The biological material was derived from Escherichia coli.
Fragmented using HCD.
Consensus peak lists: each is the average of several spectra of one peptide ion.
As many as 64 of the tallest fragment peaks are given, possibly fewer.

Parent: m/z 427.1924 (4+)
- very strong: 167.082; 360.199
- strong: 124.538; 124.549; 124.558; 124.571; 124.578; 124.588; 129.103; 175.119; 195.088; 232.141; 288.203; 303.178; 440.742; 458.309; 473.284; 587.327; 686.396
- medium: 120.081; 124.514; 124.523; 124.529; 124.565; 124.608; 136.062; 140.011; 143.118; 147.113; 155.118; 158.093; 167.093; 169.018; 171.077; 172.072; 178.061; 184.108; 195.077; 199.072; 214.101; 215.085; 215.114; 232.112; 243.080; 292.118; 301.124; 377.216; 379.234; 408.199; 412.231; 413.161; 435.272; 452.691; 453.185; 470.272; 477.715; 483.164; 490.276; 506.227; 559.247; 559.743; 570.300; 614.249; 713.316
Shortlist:
* QMGNS[Phospho]EVGHVNLGAGR	99%
Theoretical neutral mass: 1704.7403 Da
Bond coverage: 10 of 15
Source protein: 2,3-bisphosphoglycerate-independent phosphoglycerate mutase (gpmI, P37689)
Residues: 60-75
Taxon: Escherichia coli
Peaks accounted for:
- 158.093: y1-NH3+
- 167.093: internal GH-CO
- 172.072: internal GN
- 175.119: y1+
- 195.088: internal GH
- 215.114: y2-NH3+
- 232.112: a2+
- 232.141: y2+
- 243.080: b2-NH3+
- 303.178: y3+
- 360.199: y4+
- 408.199: internal GHVN
- 412.231: y8++
- 413.161: b4-H2O+
- 440.742: y9++
- 473.284: y5+
- 490.276: y10++
- 570.300: y6-NH3+
- 587.327: y6+
- 686.396: y7+